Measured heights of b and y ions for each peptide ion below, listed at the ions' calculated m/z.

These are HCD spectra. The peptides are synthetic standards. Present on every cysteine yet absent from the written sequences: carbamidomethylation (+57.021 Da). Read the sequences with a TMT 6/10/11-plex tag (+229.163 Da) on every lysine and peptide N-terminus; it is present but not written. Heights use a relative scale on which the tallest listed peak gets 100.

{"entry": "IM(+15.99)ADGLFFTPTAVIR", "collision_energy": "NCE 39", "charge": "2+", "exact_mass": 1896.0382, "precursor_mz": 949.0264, "peaks": [[1221.699,100,"y11"],[343.254,71,"b1"],[175.119,48,"y1"],[656.409,34,"y6"],[1051.594,23,"y9"],[1336.726,17,"y12"],[1407.763,15,"y13"],[676.354,13,"b4"],[904.525,13,"y8"],[993.528,13,"b7"],[757.457,12,"y7"],[490.290,11,"b2"],[846.459,11,"b6"],[387.271,9,"y3"],[288.203,6,"y2"],[458.309,6,"y4"],[1140.596,6,"b8"]]}

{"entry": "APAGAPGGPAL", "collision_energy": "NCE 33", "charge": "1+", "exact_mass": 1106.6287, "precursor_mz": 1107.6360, "peaks": [[511.287,100,"y6"],[597.356,100,"b5"],[301.207,49,"b1"],[526.319,38,"b4"],[807.436,30,"y10"],[808.451,18,"b8"],[469.297,16,"b3"],[300.192,13,"y3"],[582.325,9,"y7"],[751.430,9,"b7"],[357.213,7,"y4"],[976.541,6,"b10"],[398.260,5,"b2"],[414.235,3,"y5"],[694.409,3,"b6"],[639.346,2,"y8"]]}

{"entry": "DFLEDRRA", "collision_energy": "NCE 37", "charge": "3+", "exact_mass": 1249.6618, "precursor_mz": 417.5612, "peaks": [[201.632,100,"y3(2+)"],[345.197,94,"b1"],[259.146,87,"y4(2+)"],[492.266,63,"b2"],[453.743,33,"y7(2+)"],[605.350,13,"b3"],[246.156,12,"y2"],[402.257,7,"y3"],[734.392,7,"b4"],[380.209,5,"y6(2+)"],[849.419,5,"b5"],[323.667,3,"y5(2+)"],[503.264,3,"b6(2+)"]]}